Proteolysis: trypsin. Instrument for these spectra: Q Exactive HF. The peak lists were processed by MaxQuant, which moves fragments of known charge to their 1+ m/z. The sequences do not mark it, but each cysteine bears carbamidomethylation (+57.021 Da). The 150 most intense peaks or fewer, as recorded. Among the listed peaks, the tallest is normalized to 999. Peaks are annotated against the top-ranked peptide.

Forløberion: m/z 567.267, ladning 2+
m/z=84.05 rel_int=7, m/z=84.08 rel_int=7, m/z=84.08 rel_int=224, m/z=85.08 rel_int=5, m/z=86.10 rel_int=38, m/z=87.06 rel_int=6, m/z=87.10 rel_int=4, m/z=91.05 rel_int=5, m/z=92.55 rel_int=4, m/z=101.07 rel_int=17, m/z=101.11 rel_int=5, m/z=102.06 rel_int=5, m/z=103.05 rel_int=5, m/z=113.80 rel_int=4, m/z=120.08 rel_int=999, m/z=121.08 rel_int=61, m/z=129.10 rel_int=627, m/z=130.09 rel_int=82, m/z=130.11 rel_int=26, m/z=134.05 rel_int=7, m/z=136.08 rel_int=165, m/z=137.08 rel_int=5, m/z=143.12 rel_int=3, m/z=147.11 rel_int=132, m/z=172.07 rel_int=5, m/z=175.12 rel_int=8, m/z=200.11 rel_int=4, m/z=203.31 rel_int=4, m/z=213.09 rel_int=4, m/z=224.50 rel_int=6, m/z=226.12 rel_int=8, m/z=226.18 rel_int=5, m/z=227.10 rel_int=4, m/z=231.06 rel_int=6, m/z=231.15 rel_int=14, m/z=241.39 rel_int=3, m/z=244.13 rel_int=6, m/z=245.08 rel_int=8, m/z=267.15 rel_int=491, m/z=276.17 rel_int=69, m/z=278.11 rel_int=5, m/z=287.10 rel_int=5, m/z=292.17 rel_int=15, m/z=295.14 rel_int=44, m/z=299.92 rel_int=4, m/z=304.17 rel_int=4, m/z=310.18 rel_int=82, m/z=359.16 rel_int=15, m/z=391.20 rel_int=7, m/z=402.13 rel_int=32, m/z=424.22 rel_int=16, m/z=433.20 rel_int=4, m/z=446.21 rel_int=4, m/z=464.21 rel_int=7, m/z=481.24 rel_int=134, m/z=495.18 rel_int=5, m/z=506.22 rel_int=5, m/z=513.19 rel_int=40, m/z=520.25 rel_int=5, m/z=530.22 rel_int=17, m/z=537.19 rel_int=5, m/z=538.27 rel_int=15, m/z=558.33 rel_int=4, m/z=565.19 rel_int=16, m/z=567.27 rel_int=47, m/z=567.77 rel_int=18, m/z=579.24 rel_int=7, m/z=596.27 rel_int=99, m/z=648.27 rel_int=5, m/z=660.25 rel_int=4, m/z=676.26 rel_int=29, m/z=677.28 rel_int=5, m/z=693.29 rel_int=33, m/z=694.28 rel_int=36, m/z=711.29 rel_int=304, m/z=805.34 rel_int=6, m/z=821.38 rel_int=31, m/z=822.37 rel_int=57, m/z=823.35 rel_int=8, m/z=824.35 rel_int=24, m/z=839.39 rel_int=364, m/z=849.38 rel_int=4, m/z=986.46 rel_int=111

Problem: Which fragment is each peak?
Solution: y(1) +K = 147.11, y(2) +Y = 310.18, y(3) +N = 424.22, y(4) +G = 481.24, y(5) +D = 596.27, y(6) +D = 711.29, y(7) +K = 839.39, y(8) +F = 986.46, b(2) +FF = 295.14, b(4) +KD = 538.27, b(7) +DGN = 824.35, y(1)-H2O = 129.10, y(1)-NH3 = 130.09, y(2)-H2O = 292.17, y(4)-NH3 = 464.21, y(5)-NH3 = 579.24, y(7)-H2O = 821.38, y(7)-NH3 = 822.37, b(6)-NH3 = 693.29, a(2) = 267.15, GN internal = 172.07, DD internal = 231.06, KD internal = 244.13, FK internal = 276.17, NY internal = 278.11, DGN internal = 287.10, KDD internal = 359.16, FKD internal = 391.20, DDGN internal = 402.13, imm(K-NH3) = 84.08, imm(N) = 87.06, imm(K) = 101.11, imm(F) = 120.08, imm(Y) = 136.08, imm(K-NH3) 13C = 85.08, imm(F) 13C = 121.08, y(1)-H2O 13C = 130.11, imm(Y) 13C = 137.08

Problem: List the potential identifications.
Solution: {"FFKDDGNYK": "firm"}

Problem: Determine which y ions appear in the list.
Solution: y1, y2, y3, y4, y5, y6, y7 and y8.

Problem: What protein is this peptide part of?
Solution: Green fluorescent protein (GFP, P42212, Aequorea victoria), residues 99 to 107.

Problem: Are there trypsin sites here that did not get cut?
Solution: It contains 1, located after K3.